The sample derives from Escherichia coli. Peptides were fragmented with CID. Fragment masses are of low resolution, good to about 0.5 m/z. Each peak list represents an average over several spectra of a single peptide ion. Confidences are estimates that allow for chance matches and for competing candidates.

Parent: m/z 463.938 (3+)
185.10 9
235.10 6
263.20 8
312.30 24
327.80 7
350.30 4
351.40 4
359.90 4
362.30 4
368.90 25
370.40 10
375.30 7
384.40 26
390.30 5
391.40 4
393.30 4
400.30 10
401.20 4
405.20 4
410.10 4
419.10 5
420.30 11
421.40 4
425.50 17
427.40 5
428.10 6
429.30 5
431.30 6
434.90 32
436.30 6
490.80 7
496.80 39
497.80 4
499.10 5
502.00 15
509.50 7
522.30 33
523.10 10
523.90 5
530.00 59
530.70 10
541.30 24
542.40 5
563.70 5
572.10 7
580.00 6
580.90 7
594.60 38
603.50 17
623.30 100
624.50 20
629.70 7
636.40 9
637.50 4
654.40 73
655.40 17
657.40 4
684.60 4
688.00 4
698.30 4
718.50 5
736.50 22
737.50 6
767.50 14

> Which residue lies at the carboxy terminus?
K, lysine.

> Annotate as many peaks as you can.
522.30 [y4] | 623.30 [y5 +T] | 312.30 [y5++] | 736.50 [y6 +I] | 368.90 [y6++] | 425.50 [y7++ +L] | 603.50 [y11++] | 185.10 [b2 +LA] | 541.30 [b6] | 654.40 [b7 +L] | 767.50 [b8 +I] | 384.40 [b8++] | 434.90 [b9++ +T] | 636.40 [b7-H2O] | 542.40 [b6 isotope] | 637.50 [b7-H2O isotope] | 655.40 [b7 isotope] | 737.50 [y6 isotope]

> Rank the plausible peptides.
1. LAGIGELITFEVK (99%)